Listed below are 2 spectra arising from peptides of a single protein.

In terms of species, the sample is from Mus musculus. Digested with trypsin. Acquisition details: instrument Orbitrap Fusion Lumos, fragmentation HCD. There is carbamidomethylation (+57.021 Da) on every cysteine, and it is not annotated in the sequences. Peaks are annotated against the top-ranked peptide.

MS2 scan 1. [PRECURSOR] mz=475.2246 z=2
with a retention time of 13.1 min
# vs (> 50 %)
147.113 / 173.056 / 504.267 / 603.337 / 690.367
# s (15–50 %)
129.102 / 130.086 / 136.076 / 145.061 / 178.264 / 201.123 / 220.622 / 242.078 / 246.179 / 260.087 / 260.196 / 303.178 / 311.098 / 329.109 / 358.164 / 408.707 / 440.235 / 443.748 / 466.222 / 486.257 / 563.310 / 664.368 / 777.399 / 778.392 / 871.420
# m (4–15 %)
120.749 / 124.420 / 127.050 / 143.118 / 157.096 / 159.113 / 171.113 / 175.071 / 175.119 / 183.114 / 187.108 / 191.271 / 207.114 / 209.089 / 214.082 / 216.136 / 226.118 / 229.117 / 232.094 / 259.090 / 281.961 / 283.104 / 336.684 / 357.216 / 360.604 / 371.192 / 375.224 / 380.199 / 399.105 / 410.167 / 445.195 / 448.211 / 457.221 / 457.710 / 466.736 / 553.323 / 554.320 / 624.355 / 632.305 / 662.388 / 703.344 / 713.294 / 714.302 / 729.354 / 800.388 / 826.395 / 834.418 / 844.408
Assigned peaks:
mz,ion
147.11,y1
246.18,y2
375.22,y3
504.27,y4
603.34,y5
690.37,y6
777.40,y7
834.42,y8
173.06,b2
260.09,b3
129.10,y1-H2O
130.09,y1-NH3
357.22,y3-H2O
486.26,y4-H2O
336.68,y6-H2O^2
380.20,y7-H2O^2
408.71,y8-H2O^2
242.08,b3-H2O
329.11,b4-H2O
145.06,a2
232.09,a3
466.22,parent-H2O^2
159.11,SV-CO internal
175.07,SS internal
187.11,SV internal
201.12,VE-CO internal
229.12,VE internal
259.09,EE internal
358.16,VEE internal
445.20,SVEE internal
Peptide candidates:
- DGSSVEEVK: 99%
Likely also present: TRAEAEAAAIHGAR/3 at m/z 475.25, with y1 175.12, y3 303.18, y4 440.24, y5 553.32, y6 624.36, b7 729.35, b8 800.39

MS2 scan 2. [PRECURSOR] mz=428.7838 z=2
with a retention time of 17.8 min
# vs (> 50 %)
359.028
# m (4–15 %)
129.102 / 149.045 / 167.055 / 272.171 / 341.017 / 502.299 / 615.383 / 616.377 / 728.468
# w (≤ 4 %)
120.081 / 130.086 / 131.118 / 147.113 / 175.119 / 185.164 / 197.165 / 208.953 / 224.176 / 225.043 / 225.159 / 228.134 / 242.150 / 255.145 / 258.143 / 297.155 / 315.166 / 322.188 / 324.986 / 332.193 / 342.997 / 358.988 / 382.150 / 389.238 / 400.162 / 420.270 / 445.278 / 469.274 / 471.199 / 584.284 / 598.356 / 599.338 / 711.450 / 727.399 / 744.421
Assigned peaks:
mz,ion
147.11,y1
332.19,y3
445.28,y4
502.30,y5
615.38,y6
728.47,y7
129.10,y1-H2O
130.09,y1-NH3
258.14,y2-NH3
315.17,y3-NH3
598.36,y6-NH3
224.18,b2-H2O
225.16,b2-NH3
420.27,parent-NH3^2
Peptide candidates:
- KLLGLGQK: 99%

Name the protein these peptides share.
Nuclear autoantigenic sperm protein (Nasp, Q99MD9).

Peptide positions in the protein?
KLLGLGQK (45-52), DGSSVEEVK (393-401).

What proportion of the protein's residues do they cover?
17 of 773 residues; coverage 2%.